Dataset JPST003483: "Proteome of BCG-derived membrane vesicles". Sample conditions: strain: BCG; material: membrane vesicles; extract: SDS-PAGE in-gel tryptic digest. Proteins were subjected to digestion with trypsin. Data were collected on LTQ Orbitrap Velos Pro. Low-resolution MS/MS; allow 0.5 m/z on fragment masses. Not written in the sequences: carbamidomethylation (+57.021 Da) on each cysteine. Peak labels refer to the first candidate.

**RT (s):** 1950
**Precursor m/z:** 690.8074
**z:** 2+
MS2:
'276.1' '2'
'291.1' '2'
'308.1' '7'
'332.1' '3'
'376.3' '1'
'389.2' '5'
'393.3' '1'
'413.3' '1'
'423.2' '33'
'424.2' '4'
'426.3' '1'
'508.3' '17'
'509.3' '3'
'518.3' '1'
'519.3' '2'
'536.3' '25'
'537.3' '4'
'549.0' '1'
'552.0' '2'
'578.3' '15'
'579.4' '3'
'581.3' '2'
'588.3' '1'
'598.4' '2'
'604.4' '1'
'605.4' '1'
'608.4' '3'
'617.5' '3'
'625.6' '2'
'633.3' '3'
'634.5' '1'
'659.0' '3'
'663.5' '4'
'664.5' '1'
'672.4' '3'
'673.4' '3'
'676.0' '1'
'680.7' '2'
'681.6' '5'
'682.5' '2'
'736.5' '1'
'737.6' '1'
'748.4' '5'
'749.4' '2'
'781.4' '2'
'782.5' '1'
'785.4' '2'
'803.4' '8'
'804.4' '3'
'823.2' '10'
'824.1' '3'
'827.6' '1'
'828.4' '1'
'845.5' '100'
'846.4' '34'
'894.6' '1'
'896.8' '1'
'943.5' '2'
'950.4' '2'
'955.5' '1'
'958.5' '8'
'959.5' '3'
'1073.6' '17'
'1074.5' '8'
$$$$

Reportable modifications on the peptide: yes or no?
Yes, it carries oxidation on M8.

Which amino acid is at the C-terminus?
Phenylalanine, symbol F.

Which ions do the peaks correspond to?
578.3 is y4, 748.4 is y6, 845.5 is y7, 958.5 is y8, 1073.6 is y9, 617.5 is y10++, 308.1 is b2, 423.2 is b3, 536.3 is b4, 633.3 is b5, 803.4 is b7, 672.4 is b6-H2O, 508.3 is a4, 424.2 is b3 iso1, 579.4 is y4 iso1, 634.5 is b5 iso1, 749.4 is y6 iso1, 804.4 is b7 iso1, 846.4 is y7 iso1, 959.5 is y8 iso1, 1074.5 is y9 iso1

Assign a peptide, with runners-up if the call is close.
{"FCDLPGIM(ox)QHF": 0.99}

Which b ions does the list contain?
b2, b3, b4, b5 and b7.